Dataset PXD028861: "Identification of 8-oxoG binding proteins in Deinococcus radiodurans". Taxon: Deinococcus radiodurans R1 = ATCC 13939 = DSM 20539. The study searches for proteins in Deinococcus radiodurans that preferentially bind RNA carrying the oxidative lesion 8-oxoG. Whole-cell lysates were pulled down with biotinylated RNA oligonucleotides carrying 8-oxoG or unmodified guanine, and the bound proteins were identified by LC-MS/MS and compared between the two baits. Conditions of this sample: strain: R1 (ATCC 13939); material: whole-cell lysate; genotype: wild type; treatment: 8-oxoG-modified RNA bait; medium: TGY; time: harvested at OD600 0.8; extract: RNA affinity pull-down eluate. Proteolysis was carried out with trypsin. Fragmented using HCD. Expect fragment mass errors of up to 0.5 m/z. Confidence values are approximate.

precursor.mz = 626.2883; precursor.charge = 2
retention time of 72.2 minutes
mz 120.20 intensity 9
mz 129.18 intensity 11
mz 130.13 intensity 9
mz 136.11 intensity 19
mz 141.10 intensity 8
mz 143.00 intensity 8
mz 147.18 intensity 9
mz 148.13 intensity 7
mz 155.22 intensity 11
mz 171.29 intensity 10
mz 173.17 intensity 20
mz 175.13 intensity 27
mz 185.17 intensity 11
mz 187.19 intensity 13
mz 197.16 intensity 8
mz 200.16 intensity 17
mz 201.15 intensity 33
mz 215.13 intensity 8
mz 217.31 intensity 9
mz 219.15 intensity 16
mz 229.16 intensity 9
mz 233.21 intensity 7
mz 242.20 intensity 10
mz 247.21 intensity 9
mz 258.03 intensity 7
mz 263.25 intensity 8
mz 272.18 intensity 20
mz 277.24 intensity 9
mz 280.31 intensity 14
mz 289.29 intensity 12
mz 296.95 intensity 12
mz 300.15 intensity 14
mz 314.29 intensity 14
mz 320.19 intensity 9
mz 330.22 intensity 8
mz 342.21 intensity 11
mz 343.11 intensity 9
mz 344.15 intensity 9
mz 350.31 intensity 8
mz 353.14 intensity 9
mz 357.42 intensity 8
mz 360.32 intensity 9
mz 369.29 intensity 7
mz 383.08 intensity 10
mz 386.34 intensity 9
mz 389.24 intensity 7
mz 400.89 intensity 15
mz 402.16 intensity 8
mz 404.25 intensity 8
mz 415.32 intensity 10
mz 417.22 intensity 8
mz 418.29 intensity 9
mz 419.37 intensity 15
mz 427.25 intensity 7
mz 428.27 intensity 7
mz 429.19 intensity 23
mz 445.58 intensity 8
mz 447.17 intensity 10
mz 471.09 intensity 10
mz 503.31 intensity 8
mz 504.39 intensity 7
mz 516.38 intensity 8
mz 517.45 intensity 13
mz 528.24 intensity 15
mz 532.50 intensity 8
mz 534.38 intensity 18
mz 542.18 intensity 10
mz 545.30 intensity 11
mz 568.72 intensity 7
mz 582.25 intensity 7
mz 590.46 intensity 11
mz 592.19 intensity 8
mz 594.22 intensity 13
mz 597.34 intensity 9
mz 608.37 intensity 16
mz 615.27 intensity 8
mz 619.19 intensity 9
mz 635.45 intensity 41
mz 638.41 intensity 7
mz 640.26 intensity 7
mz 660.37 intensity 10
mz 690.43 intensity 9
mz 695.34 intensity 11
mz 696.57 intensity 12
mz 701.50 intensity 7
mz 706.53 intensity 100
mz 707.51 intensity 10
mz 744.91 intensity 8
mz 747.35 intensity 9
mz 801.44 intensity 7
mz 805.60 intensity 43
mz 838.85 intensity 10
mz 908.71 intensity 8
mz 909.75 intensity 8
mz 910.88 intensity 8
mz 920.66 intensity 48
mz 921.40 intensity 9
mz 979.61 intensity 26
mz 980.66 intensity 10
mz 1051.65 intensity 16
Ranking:
* EAMDVATDMLR (confidence 99%)
Molecular formula: C50H86N14O19S2; Theoretical neutral mass: 1250.5635 Da; Precursor mass error: -1.2 ppm; Explained intensity: 35%; Protein: Peptide ABC transporter, ATP-binding protein (DR_1568, Q9RU27); Residues: 162-172; Species: Deinococcus radiodurans; Observed mass: 1250.562 Da; Residues whose order the peaks leave open: E1-A2, M9-L10
Labelled peaks: 173.17 a2; 175.13 y1; 201.15 b2; 314.29 b3-H2O; 419.37 y3; 429.19 b4-H2O; 447.17 b4; 516.38 y4-H2O; 528.24 b5-H2O; 534.38 y4; 635.45 y5; 706.53 y6; 707.51 y6 M+1; 805.60 y7; 920.66 y8; 1051.65 y9